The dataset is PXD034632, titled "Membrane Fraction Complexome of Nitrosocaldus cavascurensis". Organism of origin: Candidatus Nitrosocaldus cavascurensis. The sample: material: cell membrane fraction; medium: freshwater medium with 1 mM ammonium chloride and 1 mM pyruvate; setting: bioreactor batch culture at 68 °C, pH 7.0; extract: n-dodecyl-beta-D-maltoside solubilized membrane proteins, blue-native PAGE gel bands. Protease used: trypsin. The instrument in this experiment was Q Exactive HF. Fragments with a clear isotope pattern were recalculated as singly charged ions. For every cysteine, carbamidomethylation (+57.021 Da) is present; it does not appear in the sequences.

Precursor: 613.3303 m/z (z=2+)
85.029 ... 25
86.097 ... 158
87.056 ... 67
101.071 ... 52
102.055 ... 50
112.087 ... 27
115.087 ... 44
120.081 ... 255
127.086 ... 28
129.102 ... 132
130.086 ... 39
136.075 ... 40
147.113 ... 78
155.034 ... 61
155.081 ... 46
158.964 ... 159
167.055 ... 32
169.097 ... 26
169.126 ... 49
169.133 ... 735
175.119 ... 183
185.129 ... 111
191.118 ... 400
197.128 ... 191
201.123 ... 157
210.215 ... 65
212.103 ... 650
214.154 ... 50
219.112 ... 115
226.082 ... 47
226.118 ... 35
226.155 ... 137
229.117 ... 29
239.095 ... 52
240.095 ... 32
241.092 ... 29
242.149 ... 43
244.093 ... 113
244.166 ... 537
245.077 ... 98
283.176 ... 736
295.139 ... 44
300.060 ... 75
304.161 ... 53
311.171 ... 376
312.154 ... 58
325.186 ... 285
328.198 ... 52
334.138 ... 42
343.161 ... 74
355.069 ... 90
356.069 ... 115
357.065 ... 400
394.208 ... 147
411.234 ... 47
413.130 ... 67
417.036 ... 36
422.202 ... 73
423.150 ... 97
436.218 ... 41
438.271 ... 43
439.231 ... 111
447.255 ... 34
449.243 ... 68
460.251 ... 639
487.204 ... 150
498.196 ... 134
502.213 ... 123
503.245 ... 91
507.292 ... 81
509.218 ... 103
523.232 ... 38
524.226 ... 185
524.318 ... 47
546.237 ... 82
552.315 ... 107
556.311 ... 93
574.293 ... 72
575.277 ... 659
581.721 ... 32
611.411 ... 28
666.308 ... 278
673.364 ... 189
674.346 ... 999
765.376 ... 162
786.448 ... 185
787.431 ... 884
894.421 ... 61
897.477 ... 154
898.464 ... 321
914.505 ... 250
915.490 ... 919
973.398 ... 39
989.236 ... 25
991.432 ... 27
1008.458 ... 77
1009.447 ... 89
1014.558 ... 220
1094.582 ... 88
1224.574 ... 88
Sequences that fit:
#1 GGPVQIVN(deam)GVER, probability 99%
Chemical formula: C52H88N16O18
Mass error: -0.2 ppm
Intensity explained: 58%
Backbone bonds with an ion: 9 of 11
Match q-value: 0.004
From protein: Subtilase family protein (Modular protein) (NCAV_1557, A0A2K5ASV5)
Residues: 375-386
Stretches of unproven order: G9-V10
Assigned peaks: 175.119: y1; 304.161: y2; 460.251: y4; 575.277: y5; 674.346: y6; 787.431: y7; 915.490: y8; 1014.558: y9; 556.311: y10 2+; 212.103: b3; 311.171: b4; 439.231: b5; 552.315: b6; 897.477: y8-H2O; 898.464: y8-NH3; 449.243: y8-H2O 2+; 1094.582: y10-NH3; 422.202: b5-NH3; 87.056: a2; 283.176: a4; 411.234: a5; 524.318: a6; 127.086: GP-CO internal; 155.081: GP internal; 169.133: PV-CO internal; 197.128: PV internal; 201.123: VE-CO internal; 214.154: QI-CO internal; 229.117: VE internal; 242.149: QI internal; 325.186: PVQ internal; 438.271: PVQI internal; 86.097: imm L/I; 101.071: imm Q; 102.055: imm E; 112.087: imm R-NH3